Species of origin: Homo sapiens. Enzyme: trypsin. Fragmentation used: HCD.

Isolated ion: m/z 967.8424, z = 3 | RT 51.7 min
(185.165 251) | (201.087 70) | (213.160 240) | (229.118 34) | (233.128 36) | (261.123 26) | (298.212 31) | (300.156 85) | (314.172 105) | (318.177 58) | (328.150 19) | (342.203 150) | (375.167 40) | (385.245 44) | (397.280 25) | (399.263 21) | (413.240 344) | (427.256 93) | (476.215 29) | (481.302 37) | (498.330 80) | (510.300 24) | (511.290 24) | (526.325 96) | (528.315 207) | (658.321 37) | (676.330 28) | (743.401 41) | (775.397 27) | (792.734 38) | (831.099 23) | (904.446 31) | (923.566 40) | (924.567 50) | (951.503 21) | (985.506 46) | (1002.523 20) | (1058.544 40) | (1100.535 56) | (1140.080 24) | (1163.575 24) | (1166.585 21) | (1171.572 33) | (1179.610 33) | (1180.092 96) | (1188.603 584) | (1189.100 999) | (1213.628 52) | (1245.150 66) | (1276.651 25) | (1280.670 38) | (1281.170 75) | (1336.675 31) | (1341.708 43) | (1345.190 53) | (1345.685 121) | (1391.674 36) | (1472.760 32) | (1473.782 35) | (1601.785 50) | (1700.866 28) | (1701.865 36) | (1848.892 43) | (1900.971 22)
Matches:
1) LVEALPYNTSLVEMKIDNQSQPLGNK (confidence 99%)
Modifications: none
Calculated monoisotopic mass: 2900.4954 Da
Precursor error: +3.4 ppm
From protein: Tropomodulin-1 (TMOD1, P28289)
Location: 272-297
Neutral mass: 2900.505 Da
Peak annotations: {"185.165": "a2", "201.087": "int. EA", "213.160": "b2", "229.118": "int. VE", "233.128": "int. PY-CO", "261.123": "int. PY", "300.156": "int. VEA", "314.172": "int. EAL", "318.177": "y3", "342.203": "b3", "375.167": "int. PYN", "385.245": "a4", "413.240": "b4", "476.215": "int. PYNT", "498.330": "a5", "511.290": "y5-NH3", "526.325": "b5", "528.315": "y5", "676.330": "int. PYNTSL", "743.401": "y7", "985.506": "y9", "1058.544": "y19 2+", "1100.535": "y10", "1140.080": "y20 2+", "1179.610": "y21-H2O 2+", "1180.092": "y21-NH3 2+", "1188.603": "y21 2+", "1189.100": "y21 2+ 13C", "1213.628": "y11", "1245.150": "y22 2+", "1280.670": "y23 2+", "1281.170": "y23 2+ 13C", "1336.675": "y24-NH3 2+", "1341.708": "y12", "1345.190": "y24 2+", "1345.685": "y24 2+ 13C", "1472.760": "y13", "1601.785": "y14", "1700.866": "y15", "1701.865": "y15 13C", "1900.971": "y17"}